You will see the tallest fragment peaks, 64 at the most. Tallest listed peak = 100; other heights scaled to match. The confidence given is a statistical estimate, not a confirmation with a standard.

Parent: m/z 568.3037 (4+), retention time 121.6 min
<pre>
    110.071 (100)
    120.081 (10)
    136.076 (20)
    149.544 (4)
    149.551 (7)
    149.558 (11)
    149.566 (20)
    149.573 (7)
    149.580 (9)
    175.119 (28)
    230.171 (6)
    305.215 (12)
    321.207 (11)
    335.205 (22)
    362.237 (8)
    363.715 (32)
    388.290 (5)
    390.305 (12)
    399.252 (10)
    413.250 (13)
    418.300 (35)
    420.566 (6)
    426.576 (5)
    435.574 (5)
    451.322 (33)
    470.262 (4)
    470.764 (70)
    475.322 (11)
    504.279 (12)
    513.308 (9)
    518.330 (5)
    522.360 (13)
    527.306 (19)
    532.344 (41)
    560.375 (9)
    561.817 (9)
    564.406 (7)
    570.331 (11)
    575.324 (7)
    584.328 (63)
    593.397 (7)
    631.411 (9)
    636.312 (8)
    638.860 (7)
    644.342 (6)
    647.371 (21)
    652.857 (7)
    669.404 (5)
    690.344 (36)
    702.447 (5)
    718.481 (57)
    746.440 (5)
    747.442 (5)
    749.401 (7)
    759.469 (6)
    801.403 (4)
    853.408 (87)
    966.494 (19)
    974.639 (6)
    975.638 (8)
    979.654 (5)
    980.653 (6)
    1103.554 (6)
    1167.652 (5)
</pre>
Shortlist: {"[TMTpro]-GLGHGVDLNHIYGETLDR": "confident"}
Theoretical neutral mass: 2269.1776 Da
Mass error: +3.6 ppm
Cleavages seen: 14 of 17
Protein: Prostaglandin G/H synthase 2 (Ptgs2, Q05769)
Protein positions: 209-226
Organism: Mus musculus
Precursor neutral mass: 2269.186 Da
Order not shown by the fragments: G13-E14, T15-D17
Annotated peaks:
m/z 175.119: y1
m/z 504.279: y4
m/z 690.344: y6
m/z 853.408: y7
m/z 966.494: y8
m/z 1103.554: y9
m/z 801.403: y14^2+
m/z 362.237: b1
m/z 475.322: b2
m/z 532.344: b3
m/z 669.404: b4
m/z 335.205: b4^2+
m/z 363.715: b5^2+
m/z 413.250: b6^2+
m/z 470.764: b7^2+
m/z 527.306: b8^2+
m/z 1167.652: b9
m/z 584.328: b9^2+
m/z 652.857: b10^2+
m/z 435.574: b10^3+
m/z 575.324: b9-H2O^2+
m/z 644.342: b10-NH3^2+
m/z 110.071: imm H
m/z 136.076: imm Y
m/z 305.215: intact tag

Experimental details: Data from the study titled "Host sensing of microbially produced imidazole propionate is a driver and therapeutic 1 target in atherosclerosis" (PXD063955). Source species: Mus musculus. Protein cleavage by trypsin. Setup: Orbitrap Fusion, HCD.